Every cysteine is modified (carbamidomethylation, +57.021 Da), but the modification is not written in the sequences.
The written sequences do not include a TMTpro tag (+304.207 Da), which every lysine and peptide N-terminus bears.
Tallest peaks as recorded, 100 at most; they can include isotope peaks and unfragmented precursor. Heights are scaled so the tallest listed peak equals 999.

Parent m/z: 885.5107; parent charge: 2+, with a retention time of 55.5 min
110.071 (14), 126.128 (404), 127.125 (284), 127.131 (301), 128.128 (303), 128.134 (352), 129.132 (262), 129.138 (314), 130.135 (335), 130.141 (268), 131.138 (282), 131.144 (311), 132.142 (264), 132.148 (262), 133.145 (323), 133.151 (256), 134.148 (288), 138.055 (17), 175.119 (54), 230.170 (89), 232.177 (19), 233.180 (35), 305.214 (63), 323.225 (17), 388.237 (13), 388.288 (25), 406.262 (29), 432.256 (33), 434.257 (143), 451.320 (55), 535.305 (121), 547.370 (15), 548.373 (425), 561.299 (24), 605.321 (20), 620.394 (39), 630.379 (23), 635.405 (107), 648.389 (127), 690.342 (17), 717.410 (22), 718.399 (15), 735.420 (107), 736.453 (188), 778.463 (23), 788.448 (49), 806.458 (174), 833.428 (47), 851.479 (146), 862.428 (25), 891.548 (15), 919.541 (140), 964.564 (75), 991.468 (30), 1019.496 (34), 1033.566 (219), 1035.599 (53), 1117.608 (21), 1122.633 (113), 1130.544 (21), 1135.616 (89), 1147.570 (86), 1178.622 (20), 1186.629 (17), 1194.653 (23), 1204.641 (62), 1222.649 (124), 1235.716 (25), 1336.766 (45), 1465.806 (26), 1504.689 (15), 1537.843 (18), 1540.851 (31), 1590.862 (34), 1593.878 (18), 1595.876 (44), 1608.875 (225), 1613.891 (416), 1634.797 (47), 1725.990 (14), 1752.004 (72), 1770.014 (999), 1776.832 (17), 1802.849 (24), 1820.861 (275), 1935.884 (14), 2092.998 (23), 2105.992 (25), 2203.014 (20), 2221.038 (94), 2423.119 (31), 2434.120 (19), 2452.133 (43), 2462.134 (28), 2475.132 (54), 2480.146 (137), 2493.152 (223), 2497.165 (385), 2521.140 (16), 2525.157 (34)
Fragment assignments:
y1 +K: 451.320
y2 +P: 548.373
y3 +S: 635.405
y4 +T: 736.453
y5 +D: 851.479
y6 +I: 964.564
y7 +A: 1035.599
y8 +S: 1122.633
y9 +I: 1235.716
y10 +T: 1336.766
b1 +E: 434.257
b2 +T: 535.305
b3 +I: 648.389
b4 +S: 735.420
b5 +A: 806.458
b6 +I: 919.541
b8 +DT: 1135.616
b9 +S: 1222.649
b3-H2O: 630.379
b4-H2O: 717.410
b5-H2O: 788.448
b8-H2O: 1117.608
b9-H2O: 1204.641
a1: 406.262
a3: 620.394
a5: 778.463
a6: 891.548
a9: 1194.653
parent: 1770.014
tag ion: 305.214
reporter: 126.128
reporter: 127.125
reporter: 127.131
reporter: 128.128
reporter: 128.134
reporter: 129.132
reporter: 129.138
reporter: 130.135
reporter: 130.141
reporter: 131.138
reporter: 131.144
reporter: 132.142
reporter: 132.148
reporter: 133.145
reporter: 133.151
reporter: 134.148
Best candidate: ETISAIDTSPK (99%)
Formula: C65[13C]14H134N14[15N]4O26
Precursor mass error: +0.0 ppm
Explained intensity: 72%
Bonds covered: 10 of 10
Measured neutral mass: 1769.007 Da
Order taken from the database: none

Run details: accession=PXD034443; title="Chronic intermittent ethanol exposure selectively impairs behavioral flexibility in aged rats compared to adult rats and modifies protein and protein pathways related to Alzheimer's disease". Taxon: Rattus norvegicus. Sample details: material: hippocampus; time: young adult (8 weeks old at start); tmt mix: ethanol gavage and water gavage rats; fraction: 22. The peptides come from proteins digested with trypsin. Data acquired on Q Exactive HF.